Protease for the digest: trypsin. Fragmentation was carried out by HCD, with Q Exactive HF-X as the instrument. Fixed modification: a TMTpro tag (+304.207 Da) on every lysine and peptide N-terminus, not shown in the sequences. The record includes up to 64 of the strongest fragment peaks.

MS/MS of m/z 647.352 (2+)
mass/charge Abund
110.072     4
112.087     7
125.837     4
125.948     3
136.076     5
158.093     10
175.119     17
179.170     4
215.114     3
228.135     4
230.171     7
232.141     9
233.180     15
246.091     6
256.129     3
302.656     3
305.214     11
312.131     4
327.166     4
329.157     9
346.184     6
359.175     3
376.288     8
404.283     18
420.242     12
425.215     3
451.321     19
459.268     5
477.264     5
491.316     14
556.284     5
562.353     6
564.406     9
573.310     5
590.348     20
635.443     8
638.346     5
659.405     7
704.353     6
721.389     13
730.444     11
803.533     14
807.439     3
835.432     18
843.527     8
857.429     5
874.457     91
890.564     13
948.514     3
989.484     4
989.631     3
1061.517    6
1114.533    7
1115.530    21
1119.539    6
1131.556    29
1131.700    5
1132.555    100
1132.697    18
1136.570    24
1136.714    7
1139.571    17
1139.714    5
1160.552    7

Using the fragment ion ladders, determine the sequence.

Neutral precursor mass: 1292.689 Da, from m/z 647.352 at charge 2+.

y ions read from the C-terminal end; the starting point is water plus a proton (19.018):
y1 175.119: +156.101 = R
y2 232.141: +57.022 = G
y3 346.184: +114.043 = N
y4 459.268: +113.084 = L/I
y5 573.310: +114.042 = N
y6 704.353: +131.043 = M
y8 874.457: +170.104 = a gap that could be A + V, or G + L/I
End of the y ladder to MH+: 419.24 = D with the terminal +304.21

b series from the N-terminal end, starting value H+ (1.007):
b1 420.242: +419.235 = D with the terminal +304.21
b2 477.264: +57.022 = G
b3 590.348: +113.084 = L/I
b4 721.389: +131.041 = M
b5 835.432: +114.043 = N
b6 948.514: +113.082 = L/I
Last b ion to MH+ minus water: 327.17 = an unassigned stretch

The matching peptide is DGIMNLNGR; 1292.683 Da is its calculated mass. Caveat: nothing in these steps tells L from I.

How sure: 0.99
Assignments: y1 (175.119), y2 (232.141), y3 (346.184), y4 (459.268), y5 (573.310), y6 (704.353), y8 (874.457), b1 (420.242), b2 (477.264), b3 (590.348), b4 (721.389), b5 (835.432), b6 (948.514), y1-NH3 (158.093), y2-NH3 (215.114), y3-NH3 (329.157), y5-NH3 (556.284), y8-NH3 (857.429), a3 (562.353), a5 (807.439), precursor-H2O++ (638.346), int IMN (359.175), Imm-R-NH3 (112.087), tag ion (305.214)